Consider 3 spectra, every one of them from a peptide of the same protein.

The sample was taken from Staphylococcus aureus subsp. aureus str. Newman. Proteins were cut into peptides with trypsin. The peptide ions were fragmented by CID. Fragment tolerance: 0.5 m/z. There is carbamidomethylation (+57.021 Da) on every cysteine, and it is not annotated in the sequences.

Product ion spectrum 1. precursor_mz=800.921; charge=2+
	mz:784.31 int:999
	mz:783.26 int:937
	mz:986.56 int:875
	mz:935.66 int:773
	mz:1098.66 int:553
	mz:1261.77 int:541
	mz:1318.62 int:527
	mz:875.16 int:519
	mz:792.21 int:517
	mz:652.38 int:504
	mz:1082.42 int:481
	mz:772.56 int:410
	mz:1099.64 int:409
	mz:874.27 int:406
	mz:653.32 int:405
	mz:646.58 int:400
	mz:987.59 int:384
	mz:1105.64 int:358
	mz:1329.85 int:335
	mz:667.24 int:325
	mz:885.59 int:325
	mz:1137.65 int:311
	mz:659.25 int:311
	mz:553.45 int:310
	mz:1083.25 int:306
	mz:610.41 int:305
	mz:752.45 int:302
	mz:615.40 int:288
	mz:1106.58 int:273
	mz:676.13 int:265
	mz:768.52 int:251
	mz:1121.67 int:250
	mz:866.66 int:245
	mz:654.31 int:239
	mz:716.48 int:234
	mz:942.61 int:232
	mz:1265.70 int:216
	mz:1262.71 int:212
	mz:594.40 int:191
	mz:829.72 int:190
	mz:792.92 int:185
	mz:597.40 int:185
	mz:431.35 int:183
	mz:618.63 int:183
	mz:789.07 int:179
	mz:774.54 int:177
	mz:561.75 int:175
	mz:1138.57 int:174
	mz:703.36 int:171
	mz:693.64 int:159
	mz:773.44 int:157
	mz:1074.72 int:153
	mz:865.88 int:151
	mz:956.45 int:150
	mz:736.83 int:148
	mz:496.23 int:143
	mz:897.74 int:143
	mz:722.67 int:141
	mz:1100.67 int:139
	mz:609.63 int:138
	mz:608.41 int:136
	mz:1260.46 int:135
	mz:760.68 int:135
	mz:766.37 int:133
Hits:
* YSDK[Label:13C(6)15N(2)]ITLLNGTDSR[Label:13C(6)15N(4)] - 99%
Fragment assignments: {"659.25": "y6", "772.56": "y7", "885.59": "y8", "986.56": "y9", "1099.64": "y10", "618.63": "y11²⁺", "676.13": "y12²⁺", "615.40": "b5", "716.48": "b6", "829.72": "b7", "942.61": "b8", "1329.85": "b12", "597.40": "b5-H2O", "792.21": "precursor-H2O²⁺", "773.44": "y7 iso1", "987.59": "y9 iso1", "1100.67": "y10 iso1"}

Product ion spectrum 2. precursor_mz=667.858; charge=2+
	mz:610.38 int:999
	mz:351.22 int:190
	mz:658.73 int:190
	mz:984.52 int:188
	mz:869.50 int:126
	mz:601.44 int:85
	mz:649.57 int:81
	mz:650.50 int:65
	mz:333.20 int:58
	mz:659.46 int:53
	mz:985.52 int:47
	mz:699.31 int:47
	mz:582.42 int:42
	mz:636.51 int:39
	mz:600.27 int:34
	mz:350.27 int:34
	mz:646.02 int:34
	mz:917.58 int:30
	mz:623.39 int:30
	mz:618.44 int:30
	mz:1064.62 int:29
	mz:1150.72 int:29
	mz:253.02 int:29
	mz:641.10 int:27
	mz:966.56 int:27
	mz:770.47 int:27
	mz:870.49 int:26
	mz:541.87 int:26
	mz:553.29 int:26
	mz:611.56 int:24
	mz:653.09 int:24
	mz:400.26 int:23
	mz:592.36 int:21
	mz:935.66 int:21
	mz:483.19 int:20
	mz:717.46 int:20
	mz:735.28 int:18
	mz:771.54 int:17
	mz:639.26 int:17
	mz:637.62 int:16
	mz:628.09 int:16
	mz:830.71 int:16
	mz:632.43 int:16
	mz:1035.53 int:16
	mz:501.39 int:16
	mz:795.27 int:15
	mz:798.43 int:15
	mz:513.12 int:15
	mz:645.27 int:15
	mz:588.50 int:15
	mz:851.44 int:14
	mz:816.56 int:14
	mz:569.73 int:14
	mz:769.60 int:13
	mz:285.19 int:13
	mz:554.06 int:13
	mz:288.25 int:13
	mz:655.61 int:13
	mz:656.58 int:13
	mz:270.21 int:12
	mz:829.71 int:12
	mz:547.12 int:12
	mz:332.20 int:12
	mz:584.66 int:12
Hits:
* DHFTVVAVDR[Label:13C(6)15N(4)]R[Label:13C(6)15N(4)] - 99%
Fragment assignments: {"351.22": "y2", "636.51": "y5", "935.66": "y8", "541.87": "y9²⁺", "610.38": "y10²⁺", "253.02": "b2", "400.26": "b3", "600.27": "b5", "699.31": "b6", "770.47": "b7", "869.50": "b8", "984.52": "b9", "1150.72": "b10", "333.20": "y2-H2O", "618.44": "y5-H2O", "917.58": "y8-H2O", "1064.62": "y9-H2O", "601.44": "y10-H2O²⁺", "582.42": "b5-H2O", "966.56": "b9-H2O", "658.73": "precursor-H2O²⁺", "637.62": "y5 iso1", "771.54": "b7 iso1", "870.49": "b8 iso1", "985.52": "b9 iso1"}

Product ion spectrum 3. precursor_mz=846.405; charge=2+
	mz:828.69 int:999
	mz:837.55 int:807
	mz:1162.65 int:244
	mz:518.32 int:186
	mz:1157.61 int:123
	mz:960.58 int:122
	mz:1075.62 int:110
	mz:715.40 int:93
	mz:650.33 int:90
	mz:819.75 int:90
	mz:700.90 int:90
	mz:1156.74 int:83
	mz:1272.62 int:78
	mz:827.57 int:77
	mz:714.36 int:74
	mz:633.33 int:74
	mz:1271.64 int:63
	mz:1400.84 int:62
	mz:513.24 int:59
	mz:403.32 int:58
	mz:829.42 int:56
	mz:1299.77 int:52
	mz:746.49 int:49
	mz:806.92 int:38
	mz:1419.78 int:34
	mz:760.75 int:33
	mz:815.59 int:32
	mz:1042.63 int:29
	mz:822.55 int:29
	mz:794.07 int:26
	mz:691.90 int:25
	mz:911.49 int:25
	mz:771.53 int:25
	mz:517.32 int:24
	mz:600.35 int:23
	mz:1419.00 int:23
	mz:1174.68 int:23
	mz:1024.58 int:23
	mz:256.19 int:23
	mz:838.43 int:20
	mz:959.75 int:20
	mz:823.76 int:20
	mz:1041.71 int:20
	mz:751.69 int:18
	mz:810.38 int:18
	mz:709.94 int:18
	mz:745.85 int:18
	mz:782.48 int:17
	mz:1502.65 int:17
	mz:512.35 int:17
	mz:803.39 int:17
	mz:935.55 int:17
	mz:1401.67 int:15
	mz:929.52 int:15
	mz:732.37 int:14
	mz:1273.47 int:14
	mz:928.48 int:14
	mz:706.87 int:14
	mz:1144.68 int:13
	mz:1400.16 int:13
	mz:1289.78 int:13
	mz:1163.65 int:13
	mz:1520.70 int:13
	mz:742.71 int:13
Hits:
* QYTHSDITLDDFTK[Label:13C(6)15N(2)] - 99%
Fragment assignments: {"256.19": "y2", "403.32": "y3", "518.32": "y4", "633.33": "y5", "746.49": "y6", "960.58": "y8", "1075.62": "y9", "1162.65": "y10", "1299.77": "y11", "650.33": "y11²⁺", "1400.84": "y12", "700.90": "y12²⁺", "732.37": "b6", "1174.68": "b10", "829.42": "y7-H2O", "1144.68": "y10-H2O", "691.90": "y12-H2O²⁺", "513.24": "b4-NH3", "600.35": "b5-NH3", "714.36": "b6-H2O", "715.40": "b6-NH3", "827.57": "b7-H2O", "928.48": "b8-H2O", "1042.63": "b9-NH3", "1156.74": "b10-H2O", "1157.61": "b10-NH3", "1271.64": "b11-H2O", "1272.62": "b11-NH3", "1419.78": "b12-NH3", "837.55": "precursor-H2O²⁺", "1163.65": "y10 iso1", "1273.47": "b11-NH3 iso1", "1401.67": "y12 iso1"}

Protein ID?
Uncharacterized hydrolase SAV2581 (SAV2581, Q99R57).

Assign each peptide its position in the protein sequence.
DHFTVVAVDRR (44-54), QYTHSDITLDDFTK (204-217), YSDKITLLNGTDSR (218-231).

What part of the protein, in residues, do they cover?
They cover 14% of the protein, 39 of its 276 residues.